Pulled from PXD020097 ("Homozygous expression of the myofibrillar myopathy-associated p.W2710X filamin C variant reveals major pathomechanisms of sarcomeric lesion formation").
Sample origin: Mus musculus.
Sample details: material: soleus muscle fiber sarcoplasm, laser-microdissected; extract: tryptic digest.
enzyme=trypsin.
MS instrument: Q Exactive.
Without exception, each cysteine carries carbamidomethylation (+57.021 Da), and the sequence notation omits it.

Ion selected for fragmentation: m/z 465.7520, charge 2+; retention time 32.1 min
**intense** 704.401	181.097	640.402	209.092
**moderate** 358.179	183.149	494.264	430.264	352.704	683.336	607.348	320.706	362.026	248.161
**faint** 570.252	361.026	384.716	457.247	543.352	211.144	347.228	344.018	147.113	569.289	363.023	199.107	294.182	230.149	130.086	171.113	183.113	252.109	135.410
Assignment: EPPIM[Oxidation]VTK
Confidence: 0.99
Modified residues: oxidation on M5 | Formula: C41H71N9O13S | Monoisotopic mass: 929.4892 Da | Precursor mass error: +0.3 ppm | Intensity explained: 75% | Taxon: Mus musculus | Neutral mass: 929.489 Da | Residues the ladder does not order: E1-P2
Fragment matches: 704.401 (y6), 640.402 (y6-CH4SO), 209.092 (b2-H2O), 358.179 (int. PIM[Oxidation]), 183.149 (int. PI-CO), 494.264 (y4), 430.264 (y4-CH4SO), 352.704 (y6^2+), 683.336 (b6), 607.348 (y5), 320.706 (y6-CH4SO^2+), 248.161 (y2), 457.247 (int. PIM[Oxidation]V), 543.352 (y5-CH4SO), 211.144 (int. PI), 347.228 (y3), 147.113 (y1), 199.107 (a2), 230.149 (y2-H2O), 130.086 (y1-NH3)